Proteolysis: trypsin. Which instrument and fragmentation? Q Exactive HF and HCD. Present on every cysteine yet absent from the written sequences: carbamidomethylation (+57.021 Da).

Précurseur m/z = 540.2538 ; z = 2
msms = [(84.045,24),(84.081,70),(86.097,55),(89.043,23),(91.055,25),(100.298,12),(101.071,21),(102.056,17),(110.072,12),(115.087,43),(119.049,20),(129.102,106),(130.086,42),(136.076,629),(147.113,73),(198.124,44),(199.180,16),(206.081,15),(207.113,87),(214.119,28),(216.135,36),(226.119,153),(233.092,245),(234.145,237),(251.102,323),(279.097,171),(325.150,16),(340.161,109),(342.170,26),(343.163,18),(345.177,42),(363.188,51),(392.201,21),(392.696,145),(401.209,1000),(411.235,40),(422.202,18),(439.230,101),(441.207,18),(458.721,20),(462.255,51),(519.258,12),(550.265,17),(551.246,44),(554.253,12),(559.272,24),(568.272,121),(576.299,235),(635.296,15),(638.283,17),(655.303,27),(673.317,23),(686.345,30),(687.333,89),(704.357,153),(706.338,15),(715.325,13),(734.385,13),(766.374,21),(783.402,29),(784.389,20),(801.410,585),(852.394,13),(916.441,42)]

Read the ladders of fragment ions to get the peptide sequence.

The 2+ precursor at m/z 540.2538 corresponds to a neutral mass of 1078.493 Da.

y series from the C-terminal end, starting value H2O + H+ (19.018):
y1 147.113: +128.095 = K
y2 234.145: +87.032 = S
y3 363.188: +129.043 = E
y4 462.255: +99.067 = V
y5 576.299: +114.044 = N
y6 704.357: +128.058 = Q
y7 801.410: +97.053 = P
y8 916.441: +115.031 = D
The whole peptide (MH+) lies 163.06 above the last y ion, matching Y

Matched to YDPQNVESK, 1078.493 Da calc.

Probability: 0.99
Marked peaks: 84.045 is imm E-H2O, 84.081 is imm K-NH3, 101.071 is imm Q, 102.056 is imm E, 129.102 is y1-H2O+, 130.086 is y1-NH3+, 136.076 is imm Y, 147.113 is y1+, 198.124 is int PQ-CO, 214.119 is int NV, 216.135 is y2-H2O+, 226.119 is int PQ, 234.145 is y2+, 251.102 is a2+, 279.097 is b2+, 325.150 is int NVE-H2O, 340.161 is int PQN, 343.163 is int NVE, 345.177 is y3-H2O+, 363.188 is y3+, 392.201 is y7-H2O++, 392.696 is y7-NH3++, 401.209 is y7++, 439.230 is int PQNV, 458.721 is y8++, 462.255 is y4+, 559.272 is y5-NH3+, 568.272 is int PQNVE, 576.299 is y5+, 655.303 is int PQNVES, 686.345 is y6-H2O+, 687.333 is y6-NH3+, 704.357 is y6+, 783.402 is y7-H2O+, 784.389 is y7-NH3+, 801.410 is y7+, 916.441 is y8+